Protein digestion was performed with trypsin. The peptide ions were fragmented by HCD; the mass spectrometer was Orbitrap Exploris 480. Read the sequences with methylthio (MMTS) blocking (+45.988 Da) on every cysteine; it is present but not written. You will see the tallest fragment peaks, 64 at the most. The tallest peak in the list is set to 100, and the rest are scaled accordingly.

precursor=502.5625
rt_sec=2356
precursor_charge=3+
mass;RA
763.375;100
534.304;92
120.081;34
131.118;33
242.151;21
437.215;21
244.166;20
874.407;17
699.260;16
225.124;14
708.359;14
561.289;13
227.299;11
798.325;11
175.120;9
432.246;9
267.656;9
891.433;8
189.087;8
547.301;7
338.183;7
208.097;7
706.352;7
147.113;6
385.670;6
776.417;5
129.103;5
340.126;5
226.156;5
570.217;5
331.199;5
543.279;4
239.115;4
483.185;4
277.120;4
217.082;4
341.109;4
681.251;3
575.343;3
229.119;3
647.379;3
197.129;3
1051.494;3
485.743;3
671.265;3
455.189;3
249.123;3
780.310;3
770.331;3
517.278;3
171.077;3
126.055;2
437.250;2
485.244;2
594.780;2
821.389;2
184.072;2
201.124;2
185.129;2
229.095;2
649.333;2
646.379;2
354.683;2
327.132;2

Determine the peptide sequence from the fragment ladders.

The neutral mass calculated from the precursor m/z 502.5625 and charge 3+ is 1504.666 Da.

y ions, from the C-terminus, starting at water plus a proton (19.018):
y1 147.113: +128.095 = K
y2 244.166: +97.053 = P
y3 331.199: +87.033 = S
y4 432.246: +101.047 = T
y5 561.289: +129.043 = E
y6 708.359: +147.070 = F
y 1051.494: +343.135 = an unresolved gap
How far from the last y ion to MH+? 454.18 = an unresolved gap

b series, N-terminal residue first, counted from a proton (1.007):
b2 217.082: +216.075 = a gap consistent with D + T, or E + S
b4 455.189: +238.107 = a gap consistent with H + T
b5 570.217: +115.028 = D
b6 699.260: +129.043 = E
b7 798.325: +99.065 = V

These singly charged ions give only part of the sequence: {216.075}{238.107}DEVFETSPK.

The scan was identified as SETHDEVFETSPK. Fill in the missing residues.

The gap of 216.075 is SE, calculated 216.075.
The gap of 238.107 is TH, calculated 238.107.
The whole peptide comes to 1504.668 Da, against 1504.666 measured.

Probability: 99%
Explained peaks:
F immonium 120.081
y2 244.166
b6 699.260
y6 708.359
y5 561.289
b7 798.325
y4 432.246
a2 189.087
y1 147.113
y1-H2O 129.103
y2-H2O 226.156
b5 570.217
y3 331.199
y5-H2O 543.279
internal ETHD 483.185
b2 217.082
b6-H2O 681.251
y9 1051.494
a6 671.265
b4 455.189
b7-H2O 780.310
a7 770.331
y10^2 594.780
y6^2 354.683